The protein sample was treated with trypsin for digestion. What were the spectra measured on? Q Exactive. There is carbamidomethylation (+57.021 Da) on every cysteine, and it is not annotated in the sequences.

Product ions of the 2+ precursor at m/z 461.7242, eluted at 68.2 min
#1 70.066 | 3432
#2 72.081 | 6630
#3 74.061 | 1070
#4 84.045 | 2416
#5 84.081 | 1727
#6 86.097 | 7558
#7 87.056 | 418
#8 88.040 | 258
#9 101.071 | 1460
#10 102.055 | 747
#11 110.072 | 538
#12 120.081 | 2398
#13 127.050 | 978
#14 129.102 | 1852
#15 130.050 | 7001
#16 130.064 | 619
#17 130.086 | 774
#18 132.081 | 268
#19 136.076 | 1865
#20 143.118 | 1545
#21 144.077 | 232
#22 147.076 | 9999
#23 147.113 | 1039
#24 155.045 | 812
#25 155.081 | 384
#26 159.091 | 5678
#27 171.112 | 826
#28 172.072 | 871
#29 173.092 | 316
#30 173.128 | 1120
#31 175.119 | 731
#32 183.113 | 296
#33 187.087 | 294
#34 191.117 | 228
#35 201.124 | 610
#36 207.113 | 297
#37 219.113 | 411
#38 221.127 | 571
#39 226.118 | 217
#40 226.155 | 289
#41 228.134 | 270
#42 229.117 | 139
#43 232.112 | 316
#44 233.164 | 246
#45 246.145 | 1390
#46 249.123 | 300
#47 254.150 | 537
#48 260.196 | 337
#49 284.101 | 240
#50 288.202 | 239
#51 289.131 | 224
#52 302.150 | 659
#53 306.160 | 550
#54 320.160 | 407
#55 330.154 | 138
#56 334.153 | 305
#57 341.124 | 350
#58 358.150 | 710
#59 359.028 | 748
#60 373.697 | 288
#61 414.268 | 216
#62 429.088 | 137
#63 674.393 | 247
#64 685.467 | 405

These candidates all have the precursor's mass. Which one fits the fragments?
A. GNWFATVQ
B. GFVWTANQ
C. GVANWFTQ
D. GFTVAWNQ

GNWFATVQ, labeled A. How many b and y ions does each candidate match? 4 for A, 1 for B, 2 for C and 1 for D.

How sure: 85%
Fragment assignments:
- 72.081: imm(V)
- 74.061: imm(T)
- 84.045: imm(Q-NH3)
- 87.056: imm(N)
- 101.071: imm(Q)
- 120.081: imm(F)
- 130.050: y1-NH3
- 144.077: a2
- 147.076: y1
- 155.045: b2-NH3
- 155.081: internal AT-H2O
- 159.091: imm(W)
- 172.072: b2
- 173.092: internal AT
- 173.128: internal TV-CO
- 183.113: internal TV-H2O
- 191.117: internal FA-CO
- 201.124: internal TV
- 219.113: internal FA
- 228.134: y2-H2O
- 229.117: y2-NH3
- 246.145: y2
- 302.150: internal FAT-H2O
- 306.160: internal WF-CO
- 320.160: internal FAT
- 330.154: a3
- 334.153: internal WF
- 341.124: b3-NH3
- 358.150: b3